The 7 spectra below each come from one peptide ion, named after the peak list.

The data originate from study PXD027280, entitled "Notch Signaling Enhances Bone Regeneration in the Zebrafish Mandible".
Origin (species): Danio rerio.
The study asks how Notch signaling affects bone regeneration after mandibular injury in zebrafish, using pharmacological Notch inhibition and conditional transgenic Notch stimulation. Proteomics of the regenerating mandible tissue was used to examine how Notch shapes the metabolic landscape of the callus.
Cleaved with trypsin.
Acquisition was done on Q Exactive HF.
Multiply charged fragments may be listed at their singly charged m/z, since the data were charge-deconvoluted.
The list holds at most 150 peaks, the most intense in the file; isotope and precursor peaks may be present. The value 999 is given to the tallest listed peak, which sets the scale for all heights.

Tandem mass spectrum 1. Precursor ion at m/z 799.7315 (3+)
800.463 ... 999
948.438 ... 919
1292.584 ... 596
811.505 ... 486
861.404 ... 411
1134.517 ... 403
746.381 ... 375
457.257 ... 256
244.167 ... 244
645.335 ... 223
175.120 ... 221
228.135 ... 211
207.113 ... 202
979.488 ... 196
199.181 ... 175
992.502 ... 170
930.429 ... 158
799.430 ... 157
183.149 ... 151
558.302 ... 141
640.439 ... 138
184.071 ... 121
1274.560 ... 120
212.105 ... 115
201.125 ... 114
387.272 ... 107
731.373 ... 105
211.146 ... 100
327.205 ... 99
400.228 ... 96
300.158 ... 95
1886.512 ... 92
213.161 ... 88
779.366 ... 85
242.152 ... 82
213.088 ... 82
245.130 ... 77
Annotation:
175.120	y1 +R
400.228	y4 +GPA
457.257	y5 +G
558.302	y6 +T
645.335	y7 +S
746.381	y8 +T
861.404	y9 +D
948.438	y10 +S
1134.517	y11 +W
1292.584	y13 +GT
992.502	b9
930.429	y10-H2O
1274.560	y13-H2O
207.113	a2
213.161	int(LV)
228.135	int(NL)
327.205	int(LVN)
Top hit: FSGNFLVNLLGTWSDTSTGGPAR, 99%

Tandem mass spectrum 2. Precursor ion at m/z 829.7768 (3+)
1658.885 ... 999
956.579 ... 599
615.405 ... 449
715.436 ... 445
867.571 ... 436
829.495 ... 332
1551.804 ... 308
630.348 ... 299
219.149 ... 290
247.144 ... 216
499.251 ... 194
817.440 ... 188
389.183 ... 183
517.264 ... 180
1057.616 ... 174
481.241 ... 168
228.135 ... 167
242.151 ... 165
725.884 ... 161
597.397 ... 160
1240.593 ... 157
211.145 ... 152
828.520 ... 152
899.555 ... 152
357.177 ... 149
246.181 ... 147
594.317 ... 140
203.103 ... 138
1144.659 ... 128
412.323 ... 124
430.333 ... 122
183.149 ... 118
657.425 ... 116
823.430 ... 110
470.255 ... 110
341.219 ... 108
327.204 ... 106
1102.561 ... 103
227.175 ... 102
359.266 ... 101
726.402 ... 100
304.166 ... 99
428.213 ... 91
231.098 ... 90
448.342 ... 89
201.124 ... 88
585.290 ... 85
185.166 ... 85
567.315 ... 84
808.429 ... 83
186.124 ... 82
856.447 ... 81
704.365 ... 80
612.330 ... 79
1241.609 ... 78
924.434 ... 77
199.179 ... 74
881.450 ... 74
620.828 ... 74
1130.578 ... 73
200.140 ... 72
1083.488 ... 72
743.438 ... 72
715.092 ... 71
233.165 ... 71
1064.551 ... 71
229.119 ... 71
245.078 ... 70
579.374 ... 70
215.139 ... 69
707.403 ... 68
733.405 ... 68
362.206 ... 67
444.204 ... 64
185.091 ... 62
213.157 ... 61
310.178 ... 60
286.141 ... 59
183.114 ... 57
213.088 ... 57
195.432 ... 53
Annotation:
246.181	y2 +VK
359.266	y3 +I
715.436	y6 +ENI
899.555	y8 +AI
956.579	y9 +G
1144.659	y11 +ST
203.103	b2 +TT
517.264	b6
630.348	b7 +I
743.438	b8 +I
185.091	b2-H2O
286.141	b3-H2O
357.177	b4-H2O
428.213	b5-H2O
499.251	b6-H2O
612.330	b7-H2O
242.151	int(GAI)
327.204	int(AAAI)
341.219	int(IQV)
Top hit: TTTAAAIIQVEDESTGAIENIIVK, 90%

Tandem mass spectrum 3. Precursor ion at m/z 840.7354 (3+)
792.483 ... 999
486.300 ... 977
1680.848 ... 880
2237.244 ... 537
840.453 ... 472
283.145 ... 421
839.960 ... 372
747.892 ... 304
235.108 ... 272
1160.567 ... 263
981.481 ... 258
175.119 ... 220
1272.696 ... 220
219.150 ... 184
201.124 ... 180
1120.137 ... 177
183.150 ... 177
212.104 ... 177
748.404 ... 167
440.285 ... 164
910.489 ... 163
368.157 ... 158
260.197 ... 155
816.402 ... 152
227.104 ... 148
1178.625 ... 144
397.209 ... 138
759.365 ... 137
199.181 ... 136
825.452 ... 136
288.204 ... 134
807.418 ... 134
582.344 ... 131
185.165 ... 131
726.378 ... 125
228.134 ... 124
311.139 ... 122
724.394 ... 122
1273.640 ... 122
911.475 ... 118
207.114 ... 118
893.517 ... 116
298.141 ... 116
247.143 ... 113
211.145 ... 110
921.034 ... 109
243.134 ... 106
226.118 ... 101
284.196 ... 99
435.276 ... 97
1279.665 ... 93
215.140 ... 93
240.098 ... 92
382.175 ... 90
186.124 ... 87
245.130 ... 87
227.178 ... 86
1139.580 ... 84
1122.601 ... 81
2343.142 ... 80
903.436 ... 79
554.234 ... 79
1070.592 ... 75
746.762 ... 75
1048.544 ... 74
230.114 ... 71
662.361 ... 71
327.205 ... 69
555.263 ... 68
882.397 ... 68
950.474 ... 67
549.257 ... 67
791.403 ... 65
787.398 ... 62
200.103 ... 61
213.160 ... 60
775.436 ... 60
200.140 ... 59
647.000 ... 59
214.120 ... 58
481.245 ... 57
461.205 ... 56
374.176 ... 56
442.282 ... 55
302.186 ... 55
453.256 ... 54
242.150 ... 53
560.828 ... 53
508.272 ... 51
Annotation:
175.119	y1 +R
288.204	y2 +I
435.276	y3 +F
582.344	y4 +F
792.483	y6 +PI
893.517	y7 +T
1178.625	y10 +GNN
1279.665	y11 +T
311.139	b2 +FY
775.436	y6-NH3
283.145	a2
Top hit: FYTDEGNWDLTGNNTPIFFIR, 90%

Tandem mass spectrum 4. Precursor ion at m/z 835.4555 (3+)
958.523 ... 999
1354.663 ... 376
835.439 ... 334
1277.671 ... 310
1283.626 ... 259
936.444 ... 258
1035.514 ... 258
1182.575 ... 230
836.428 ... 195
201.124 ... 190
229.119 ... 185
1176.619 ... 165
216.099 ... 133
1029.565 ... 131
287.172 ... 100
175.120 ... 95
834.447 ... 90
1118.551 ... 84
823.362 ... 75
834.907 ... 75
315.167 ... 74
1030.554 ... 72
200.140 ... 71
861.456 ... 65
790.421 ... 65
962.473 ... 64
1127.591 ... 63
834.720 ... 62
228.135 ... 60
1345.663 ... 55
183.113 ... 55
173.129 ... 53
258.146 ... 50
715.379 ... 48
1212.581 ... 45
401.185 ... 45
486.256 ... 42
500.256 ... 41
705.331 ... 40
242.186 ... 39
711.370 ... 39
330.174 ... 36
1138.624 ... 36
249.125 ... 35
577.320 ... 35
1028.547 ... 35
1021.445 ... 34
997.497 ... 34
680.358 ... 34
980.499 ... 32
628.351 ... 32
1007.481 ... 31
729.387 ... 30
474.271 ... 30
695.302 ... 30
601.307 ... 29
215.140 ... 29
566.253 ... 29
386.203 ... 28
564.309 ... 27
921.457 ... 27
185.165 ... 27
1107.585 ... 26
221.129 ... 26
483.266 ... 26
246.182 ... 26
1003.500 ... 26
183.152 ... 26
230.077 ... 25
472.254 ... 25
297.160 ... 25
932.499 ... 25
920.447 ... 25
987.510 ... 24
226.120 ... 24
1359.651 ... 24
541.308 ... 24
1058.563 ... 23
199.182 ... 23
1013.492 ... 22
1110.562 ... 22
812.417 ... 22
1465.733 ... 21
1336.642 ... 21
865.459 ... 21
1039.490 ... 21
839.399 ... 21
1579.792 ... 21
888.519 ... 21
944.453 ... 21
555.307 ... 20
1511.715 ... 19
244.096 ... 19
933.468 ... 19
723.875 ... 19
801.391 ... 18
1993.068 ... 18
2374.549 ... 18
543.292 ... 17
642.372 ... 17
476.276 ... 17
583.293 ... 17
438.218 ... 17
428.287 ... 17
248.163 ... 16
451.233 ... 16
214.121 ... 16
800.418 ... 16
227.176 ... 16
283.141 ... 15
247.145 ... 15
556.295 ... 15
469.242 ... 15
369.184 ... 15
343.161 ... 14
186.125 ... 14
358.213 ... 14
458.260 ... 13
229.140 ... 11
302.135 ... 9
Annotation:
246.182	y2 +VK
476.276	y4 +TE
577.320	y5 +T
790.421	y7 +NV
861.456	y8 +A
958.523	y9 +P
1029.565	y10 +A
1176.619	y11 +F
1277.671	y12 +T
229.119	b2 +VE
486.256	b5 +TGV
1028.547	b10
1127.591	b11 +V
564.309	b11++
458.260	y4-H2O
680.358	y13-NH3++
369.184	b4-H2O
555.307	b11-H2O++
729.387	b14-NH3++
201.124	a2
258.146	int(TGV)
283.141	int(PAN)
315.167	int(NVT)
386.203	int(ANVT)
401.185	int(PGM[+15.9949]V)
500.256	int(PGM[+15.9949]VV)
Top hit: VETGVLKPGM[+15.9949]VVTFAPANVTTEVK at M+1, 90%

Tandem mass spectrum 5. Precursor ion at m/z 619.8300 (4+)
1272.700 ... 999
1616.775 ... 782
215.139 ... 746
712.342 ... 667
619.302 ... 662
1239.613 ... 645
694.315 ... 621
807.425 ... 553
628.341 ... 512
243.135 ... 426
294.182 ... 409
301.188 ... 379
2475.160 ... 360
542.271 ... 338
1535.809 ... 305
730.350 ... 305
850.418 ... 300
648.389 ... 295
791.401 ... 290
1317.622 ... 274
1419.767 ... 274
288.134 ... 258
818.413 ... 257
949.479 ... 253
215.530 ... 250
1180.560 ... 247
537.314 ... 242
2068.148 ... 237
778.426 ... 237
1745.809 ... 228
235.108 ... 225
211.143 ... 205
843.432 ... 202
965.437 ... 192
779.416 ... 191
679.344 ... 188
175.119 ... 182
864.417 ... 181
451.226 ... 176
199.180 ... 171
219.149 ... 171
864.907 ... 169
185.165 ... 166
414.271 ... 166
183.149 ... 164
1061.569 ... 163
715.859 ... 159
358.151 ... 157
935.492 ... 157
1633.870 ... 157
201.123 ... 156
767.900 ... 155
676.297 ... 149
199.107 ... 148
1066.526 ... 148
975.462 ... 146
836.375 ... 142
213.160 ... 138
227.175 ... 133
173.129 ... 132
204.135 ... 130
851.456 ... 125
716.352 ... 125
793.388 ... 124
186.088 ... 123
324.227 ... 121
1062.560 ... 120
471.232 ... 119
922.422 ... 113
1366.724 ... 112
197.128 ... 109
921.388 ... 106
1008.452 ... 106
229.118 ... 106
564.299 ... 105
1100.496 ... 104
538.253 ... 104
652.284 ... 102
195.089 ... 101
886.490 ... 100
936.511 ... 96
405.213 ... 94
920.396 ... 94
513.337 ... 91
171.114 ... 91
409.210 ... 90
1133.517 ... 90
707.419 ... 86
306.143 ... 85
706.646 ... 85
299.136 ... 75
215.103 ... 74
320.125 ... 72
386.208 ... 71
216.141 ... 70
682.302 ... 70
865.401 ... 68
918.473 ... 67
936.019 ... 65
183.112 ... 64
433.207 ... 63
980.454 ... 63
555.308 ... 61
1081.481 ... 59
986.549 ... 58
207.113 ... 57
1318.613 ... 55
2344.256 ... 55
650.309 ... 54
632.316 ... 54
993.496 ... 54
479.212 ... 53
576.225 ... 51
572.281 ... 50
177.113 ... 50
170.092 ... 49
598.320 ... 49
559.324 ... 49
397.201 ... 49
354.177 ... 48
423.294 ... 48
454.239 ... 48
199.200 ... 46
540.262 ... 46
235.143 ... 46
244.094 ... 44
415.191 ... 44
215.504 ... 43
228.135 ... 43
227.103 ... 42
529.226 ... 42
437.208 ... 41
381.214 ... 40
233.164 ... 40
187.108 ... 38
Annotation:
850.418	y7
949.479	y8 +V
1272.700	y11 +PLL
1419.767	y12 +F
767.900	y13++ +D
1633.870	y14 +V
195.089	b2 +GH
358.151	b3 +Y
471.232	b4 +L
542.271	b5 +A
730.350	b7 +ST
843.432	b8 +L
628.341	y11-NH3++
712.342	b7-H2O
324.227	int(PLL)
423.294	int(PLLV)
Top hit: GHYLASTLVDFPLLVHSNHVEK, 99%

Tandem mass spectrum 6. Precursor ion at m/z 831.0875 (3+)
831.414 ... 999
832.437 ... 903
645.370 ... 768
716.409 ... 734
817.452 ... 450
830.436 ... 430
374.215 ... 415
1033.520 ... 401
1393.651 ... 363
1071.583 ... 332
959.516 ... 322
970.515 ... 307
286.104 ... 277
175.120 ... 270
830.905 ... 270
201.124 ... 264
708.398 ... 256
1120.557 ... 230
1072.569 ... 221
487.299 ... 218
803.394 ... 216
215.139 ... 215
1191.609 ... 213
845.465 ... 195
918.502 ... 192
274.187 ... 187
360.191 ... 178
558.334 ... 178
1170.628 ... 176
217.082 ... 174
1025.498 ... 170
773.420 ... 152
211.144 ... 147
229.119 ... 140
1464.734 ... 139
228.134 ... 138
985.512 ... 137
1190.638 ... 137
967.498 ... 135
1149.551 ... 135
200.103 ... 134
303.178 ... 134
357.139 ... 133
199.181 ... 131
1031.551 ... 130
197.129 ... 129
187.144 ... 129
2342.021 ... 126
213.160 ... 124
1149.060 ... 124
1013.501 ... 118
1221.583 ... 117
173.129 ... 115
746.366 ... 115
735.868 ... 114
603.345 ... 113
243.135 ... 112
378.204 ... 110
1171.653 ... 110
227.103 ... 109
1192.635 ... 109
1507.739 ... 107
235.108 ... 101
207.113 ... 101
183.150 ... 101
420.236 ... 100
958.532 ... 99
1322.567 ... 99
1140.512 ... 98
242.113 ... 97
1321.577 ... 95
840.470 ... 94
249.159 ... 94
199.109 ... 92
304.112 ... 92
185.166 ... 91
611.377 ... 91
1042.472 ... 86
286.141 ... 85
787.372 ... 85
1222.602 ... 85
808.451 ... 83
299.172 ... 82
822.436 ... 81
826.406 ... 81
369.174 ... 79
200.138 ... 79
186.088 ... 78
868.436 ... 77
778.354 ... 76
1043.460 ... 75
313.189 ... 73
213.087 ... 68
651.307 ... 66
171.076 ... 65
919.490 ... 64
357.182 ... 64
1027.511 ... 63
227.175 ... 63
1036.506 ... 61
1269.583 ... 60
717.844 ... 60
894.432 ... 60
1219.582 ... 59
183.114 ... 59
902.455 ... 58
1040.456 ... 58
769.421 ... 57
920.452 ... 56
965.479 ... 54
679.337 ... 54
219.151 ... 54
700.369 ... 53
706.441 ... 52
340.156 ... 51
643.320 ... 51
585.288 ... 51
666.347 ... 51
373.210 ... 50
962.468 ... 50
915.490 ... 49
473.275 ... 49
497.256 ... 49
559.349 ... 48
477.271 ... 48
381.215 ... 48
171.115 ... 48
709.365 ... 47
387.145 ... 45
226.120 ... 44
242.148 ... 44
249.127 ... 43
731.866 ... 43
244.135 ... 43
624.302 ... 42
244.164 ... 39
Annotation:
175.120	y1 +R
303.178	y2 +Q
374.215	y3 +A
487.299	y4 +L
558.334	y5 +A
645.370	y6 +S
716.409	y7 +A
817.452	y8 +T
918.502	y9 +T
1033.520	y10 +D
1120.557	y11 +S
1221.583	y12 +T
1393.651	y14 +GD
803.394	y16++ +VL
217.082	b2 +TD
304.112	b3 +S
585.288	b6 +APL
985.512	b10
357.182	y3-NH3
286.104	b3-H2O
357.139	b4-H2O
868.436	b9-H2O
967.498	b10-H2O
286.141	int(LGD)
313.189	int(LAQ)
611.377	int(PLSTLV)
Top hit: TDSAPLSTLVLGDTSDTTASALAQR, 99%

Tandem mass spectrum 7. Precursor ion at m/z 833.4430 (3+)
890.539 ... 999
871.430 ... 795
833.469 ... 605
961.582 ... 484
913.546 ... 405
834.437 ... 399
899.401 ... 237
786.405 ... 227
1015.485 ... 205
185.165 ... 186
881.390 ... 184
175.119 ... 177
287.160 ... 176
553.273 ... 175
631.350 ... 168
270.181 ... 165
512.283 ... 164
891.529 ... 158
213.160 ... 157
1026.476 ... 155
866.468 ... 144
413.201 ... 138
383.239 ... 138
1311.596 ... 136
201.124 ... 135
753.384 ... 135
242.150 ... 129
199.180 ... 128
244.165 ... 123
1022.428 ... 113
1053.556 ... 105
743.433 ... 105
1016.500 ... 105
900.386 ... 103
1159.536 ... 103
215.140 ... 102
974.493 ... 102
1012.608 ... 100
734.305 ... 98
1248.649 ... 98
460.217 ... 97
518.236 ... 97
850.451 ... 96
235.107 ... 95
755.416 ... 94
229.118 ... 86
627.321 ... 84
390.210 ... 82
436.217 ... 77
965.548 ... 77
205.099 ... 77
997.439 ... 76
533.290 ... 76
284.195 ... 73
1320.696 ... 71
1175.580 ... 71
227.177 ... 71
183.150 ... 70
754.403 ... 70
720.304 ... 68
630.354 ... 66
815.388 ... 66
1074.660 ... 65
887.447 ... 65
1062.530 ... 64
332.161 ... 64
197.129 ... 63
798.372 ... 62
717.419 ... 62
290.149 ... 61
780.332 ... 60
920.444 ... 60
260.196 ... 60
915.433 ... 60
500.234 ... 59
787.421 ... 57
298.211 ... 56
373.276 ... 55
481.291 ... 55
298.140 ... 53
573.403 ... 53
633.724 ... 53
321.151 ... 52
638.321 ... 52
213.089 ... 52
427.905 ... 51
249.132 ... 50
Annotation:
260.196	y2 +IK
373.276	y3 +I
573.403	y5 +SI
890.539	y8 +PGY
961.582	y9 +A
481.291	y9++
1074.660	y10 +I
213.089	b2 +DP
518.236	b5 +SAF
899.401	b8 +FSF
1311.596	b12
743.433	y14-NH3++
734.305	b7-H2O
881.390	b8-H2O
332.161	int(SFP)
631.350	int(PGYSII)
Top hit: DPSAFFSFPVTDLIAPGYSIIIK, 90%